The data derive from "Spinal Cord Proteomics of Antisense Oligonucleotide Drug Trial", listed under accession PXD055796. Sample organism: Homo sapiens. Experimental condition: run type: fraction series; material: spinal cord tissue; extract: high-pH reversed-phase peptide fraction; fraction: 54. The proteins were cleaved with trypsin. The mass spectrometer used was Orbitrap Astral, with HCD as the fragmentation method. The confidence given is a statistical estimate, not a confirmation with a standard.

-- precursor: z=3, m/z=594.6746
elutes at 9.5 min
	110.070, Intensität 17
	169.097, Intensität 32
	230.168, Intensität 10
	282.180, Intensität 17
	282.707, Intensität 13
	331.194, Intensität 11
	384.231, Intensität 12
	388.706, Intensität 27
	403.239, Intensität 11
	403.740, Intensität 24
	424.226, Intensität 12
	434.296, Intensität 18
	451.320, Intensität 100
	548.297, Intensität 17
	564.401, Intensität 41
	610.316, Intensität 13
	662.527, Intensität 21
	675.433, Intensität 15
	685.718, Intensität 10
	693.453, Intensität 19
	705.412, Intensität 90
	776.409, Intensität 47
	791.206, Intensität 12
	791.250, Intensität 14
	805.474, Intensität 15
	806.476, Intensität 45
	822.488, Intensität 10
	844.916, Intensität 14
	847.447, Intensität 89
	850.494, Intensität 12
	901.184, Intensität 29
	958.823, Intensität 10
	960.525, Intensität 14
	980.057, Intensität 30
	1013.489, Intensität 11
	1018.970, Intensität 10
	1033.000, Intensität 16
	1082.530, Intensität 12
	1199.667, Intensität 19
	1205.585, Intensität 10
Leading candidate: [TMTpro]-ENIDALEELK[TMTpro]
Posterior probability: 99%
Modifications: a TMTpro tag on the N-terminus and a TMTpro tag on K10; Molecular formula: C66[13C]14H134N14[15N]4O26; Calculated mass: 1781.0068 Da; Share of listed intensity explained: 43%; Cleavages seen: 7 of 9; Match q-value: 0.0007
Fragment assignments: 282.707 -> y2^2, 403.239 -> y4-NH3^2, 434.296 -> y1-NH3, 451.320 -> y1, 548.297 -> b2, 564.401 -> y2, 675.433 -> y3-H2O, 693.453 -> y3, 776.409 -> b4, 805.474 -> y4-NH3, 822.488 -> y4, 847.447 -> b5, 960.525 -> b6